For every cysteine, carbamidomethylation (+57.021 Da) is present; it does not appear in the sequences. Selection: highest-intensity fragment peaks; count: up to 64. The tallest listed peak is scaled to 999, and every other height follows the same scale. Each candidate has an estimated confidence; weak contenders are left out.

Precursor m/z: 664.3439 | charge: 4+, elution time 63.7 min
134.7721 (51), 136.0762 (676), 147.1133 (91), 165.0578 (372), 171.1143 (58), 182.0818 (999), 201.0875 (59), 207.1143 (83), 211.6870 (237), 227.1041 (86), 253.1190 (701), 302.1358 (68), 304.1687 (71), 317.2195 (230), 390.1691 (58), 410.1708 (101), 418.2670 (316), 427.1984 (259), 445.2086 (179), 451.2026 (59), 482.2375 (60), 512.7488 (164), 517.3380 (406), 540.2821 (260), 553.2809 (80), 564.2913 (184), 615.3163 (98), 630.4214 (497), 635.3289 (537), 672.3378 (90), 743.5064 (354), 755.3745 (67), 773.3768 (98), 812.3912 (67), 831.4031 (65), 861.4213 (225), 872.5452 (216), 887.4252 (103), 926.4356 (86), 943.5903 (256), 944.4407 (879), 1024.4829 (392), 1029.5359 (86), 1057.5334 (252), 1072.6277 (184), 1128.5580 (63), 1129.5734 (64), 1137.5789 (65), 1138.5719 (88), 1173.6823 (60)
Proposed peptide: AIHQNAPEYIEQSTEAEILVTGIK, 0.90
PTMs: none
Elemental formula: C117H188N30O40
Error: -5.0 ppm
Bonds covered: 15 of 23
Protein: ATP synthase subunit beta (atpD, Q57B88)
Protein's organism: Brucella abortus
Precursor neutral mass: 2653.346 Da
Residues the ladder does not order: A1-N5, P7-E8, E11-S13, G22-I23
Fragment matches: Imm-Y (136.0762), b6 (635.3289), y6 (630.4214), y5 (517.3380), b9 (1024.4829), y7 (743.5064), y4 (418.2670), y9 (943.5903), y3 (317.2195), b8 (861.4213), y8 (872.5452), b5 (564.2913), y10 (1072.6277), b9²⁺ (512.7488), y1 (147.1133), PE internal (227.1041), TEA internal (302.1358), b10 (1137.5789), y11 (1173.6823), EA internal (201.0875), GI internal (171.1143), PEY internal (390.1691)

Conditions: The sample was taken from Brucella abortus. Recorded for this sample: strain: 104-M; material: cells. Digestion enzyme: trypsin. Acquired on Q Exactive.